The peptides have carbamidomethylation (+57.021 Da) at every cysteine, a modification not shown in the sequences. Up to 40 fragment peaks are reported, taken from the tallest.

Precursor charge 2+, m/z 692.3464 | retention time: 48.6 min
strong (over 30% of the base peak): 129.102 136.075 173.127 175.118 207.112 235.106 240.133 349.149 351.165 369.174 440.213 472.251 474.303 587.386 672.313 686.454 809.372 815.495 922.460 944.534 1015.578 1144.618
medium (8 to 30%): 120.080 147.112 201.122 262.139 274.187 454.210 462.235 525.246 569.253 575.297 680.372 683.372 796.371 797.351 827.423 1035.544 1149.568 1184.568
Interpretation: AYNLLHFACFK
ID confidence: near certain
Competing matches: none found
Mods: only the fixed ones
Chemical formula: C66H94N16O15S
Precursor mass error: -1.6 ppm
Bond coverage: 8 of 10
Protein's organism: Caenorhabditis elegans
Fragment assignments: 120.08 [Imm-F], 129.10 [y1-H2O], 136.08 [Imm-Y], 147.11 [y1], 207.11 [a2], 235.11 [b2], 349.15 [b3], 454.21 [y3], 462.24 [b4], 525.25 [y4], 575.30 [y9^2], 672.31 [y5], 809.37 [y6], 922.46 [y7], 1035.54 [y8], 1149.57 [y9]

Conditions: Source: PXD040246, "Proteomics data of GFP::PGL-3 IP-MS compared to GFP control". The origin of the sample is Caenorhabditis elegans. Sample conditions: material: embryos; treatment: heat stress (26 °C); extract: GFP-Trap immunoprecipitation. The digest was prepared with trypsin. Recorded with HCD fragmentation (instrument: Orbitrap Exploris 480).